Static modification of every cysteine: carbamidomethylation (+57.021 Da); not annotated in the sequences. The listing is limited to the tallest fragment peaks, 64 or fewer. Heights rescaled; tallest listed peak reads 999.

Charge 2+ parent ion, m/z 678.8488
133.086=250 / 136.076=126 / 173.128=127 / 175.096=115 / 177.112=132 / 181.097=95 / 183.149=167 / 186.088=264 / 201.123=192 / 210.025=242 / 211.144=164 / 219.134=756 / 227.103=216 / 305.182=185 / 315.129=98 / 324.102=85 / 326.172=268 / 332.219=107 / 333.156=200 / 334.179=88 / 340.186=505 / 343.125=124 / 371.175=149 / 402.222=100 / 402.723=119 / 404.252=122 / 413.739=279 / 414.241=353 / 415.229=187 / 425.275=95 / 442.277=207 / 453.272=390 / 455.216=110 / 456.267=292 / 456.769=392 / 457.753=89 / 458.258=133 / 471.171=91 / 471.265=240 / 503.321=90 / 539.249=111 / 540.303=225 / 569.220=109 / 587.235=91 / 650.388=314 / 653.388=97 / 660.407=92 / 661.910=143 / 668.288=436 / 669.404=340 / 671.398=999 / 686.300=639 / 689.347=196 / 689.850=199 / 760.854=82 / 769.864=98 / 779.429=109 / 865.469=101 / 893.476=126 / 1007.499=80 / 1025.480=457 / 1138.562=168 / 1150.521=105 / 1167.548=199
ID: ESGSPEVPLELSI (90%)
Chemical formula: C59H97N13O23
Theoretical neutral mass: 1355.6820 Da
Error: +0.8 ppm
From protein: Transcriptional regulator (cbdbA1685, A0A916KNK5)
Position in protein: 136-148
What each peak is:
133.086=250 unassigned / 136.076=126 unassigned / 173.128=127 unassigned / 175.096=115 unassigned / 177.112=132 unassigned / 181.097=95 unassigned / 183.149=167 unassigned / 186.088=264 unassigned / 201.123=192 y2-H2O / 210.025=242 unassigned / 211.144=164 unassigned / 219.134=756 y2 / 227.103=216 unassigned / 305.182=185 unassigned / 315.129=98 unassigned / 324.102=85 unassigned / 326.172=268 internal PEV / 332.219=107 y3 / 333.156=200 unassigned / 334.179=88 unassigned / 340.186=505 internal PLE / 343.125=124 b4-H2O / 371.175=149 unassigned / 402.222=100 unassigned / 402.723=119 unassigned / 404.252=122 unassigned / 413.739=279 unassigned / 414.241=353 unassigned / 415.229=187 unassigned / 425.275=95 unassigned / 442.277=207 unassigned / 453.272=390 internal PLEL / 455.216=110 unassigned / 456.267=292 unassigned / 456.769=392 unassigned / 457.753=89 unassigned / 458.258=133 unassigned / 471.171=91 unassigned / 471.265=240 unassigned / 503.321=90 unassigned / 539.249=111 unassigned / 540.303=225 internal PLELS / 569.220=109 b6-H2O / 587.235=91 b6 / 650.388=314 unassigned / 653.388=97 y6-H2O / 660.407=92 unassigned / 661.910=143 unassigned / 668.288=436 b7-H2O / 669.404=340 unassigned / 671.398=999 y6 / 686.300=639 b7 / 689.347=196 unassigned / 689.850=199 unassigned / 760.854=82 unassigned / 769.864=98 unassigned / 779.429=109 unassigned / 865.469=101 unassigned / 893.476=126 unassigned / 1007.499=80 unassigned / 1025.480=457 b10 / 1138.562=168 b11 / 1150.521=105 unassigned / 1167.548=199 unassigned

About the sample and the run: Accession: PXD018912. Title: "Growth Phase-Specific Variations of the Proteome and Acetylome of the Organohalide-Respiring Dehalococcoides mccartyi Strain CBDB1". The biological source of the sample is Dehalococcoides mccartyi CBDB1. Protease: trypsin.